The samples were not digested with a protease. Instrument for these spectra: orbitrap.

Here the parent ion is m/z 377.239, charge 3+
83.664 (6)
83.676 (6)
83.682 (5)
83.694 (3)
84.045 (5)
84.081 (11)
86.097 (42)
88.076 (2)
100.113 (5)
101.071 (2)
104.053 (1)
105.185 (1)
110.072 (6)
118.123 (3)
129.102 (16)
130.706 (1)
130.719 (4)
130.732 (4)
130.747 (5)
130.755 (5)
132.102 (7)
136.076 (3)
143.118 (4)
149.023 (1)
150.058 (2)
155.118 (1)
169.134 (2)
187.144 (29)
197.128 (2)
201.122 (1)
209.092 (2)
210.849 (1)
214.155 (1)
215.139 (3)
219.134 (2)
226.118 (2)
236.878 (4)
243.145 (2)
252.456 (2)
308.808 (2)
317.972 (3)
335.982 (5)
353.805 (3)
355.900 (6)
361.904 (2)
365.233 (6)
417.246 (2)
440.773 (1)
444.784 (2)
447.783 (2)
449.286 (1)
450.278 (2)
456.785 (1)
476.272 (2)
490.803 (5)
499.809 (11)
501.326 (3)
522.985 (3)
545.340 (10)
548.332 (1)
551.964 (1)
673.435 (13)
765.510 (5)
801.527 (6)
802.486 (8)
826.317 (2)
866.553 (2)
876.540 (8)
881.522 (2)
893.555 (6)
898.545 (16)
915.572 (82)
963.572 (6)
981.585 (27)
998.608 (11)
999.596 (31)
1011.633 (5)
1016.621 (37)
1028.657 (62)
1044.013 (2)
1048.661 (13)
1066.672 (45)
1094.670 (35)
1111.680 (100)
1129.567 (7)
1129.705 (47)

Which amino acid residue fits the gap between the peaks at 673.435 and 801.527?
Observed difference: 128.092. Matching residue: lysine (K). Residue mass: 128.095.

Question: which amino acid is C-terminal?
Leucine or isoleucine [L/I].

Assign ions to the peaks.
132.10 = y1; 417.25 = y3; 545.34 = y4; 673.44 = y5; 801.53 = y6; 915.57 = y7; 1028.66 = y8; 215.14 = b2; 998.61 = b8; 499.81 = b8(2+); 898.55 = y7-NH3; 449.29 = y7-H2O(2+); 1011.63 = y8-NH3; 197.13 = b2-H2O; 981.59 = b8-NH3; 490.80 = b8-H2O(2+); 187.14 = a2; 1129.71 = p; 84.05 = immonium E-H2O; 84.08 = immonium K-NH3; 86.10 = immonium L/I

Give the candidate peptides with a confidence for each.
TLNKKKREL
Confidence: 99%
Other contenders: none

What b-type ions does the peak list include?
b2 and b8.

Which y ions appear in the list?
y1, y3, y4, y5, y6, y7 and y8.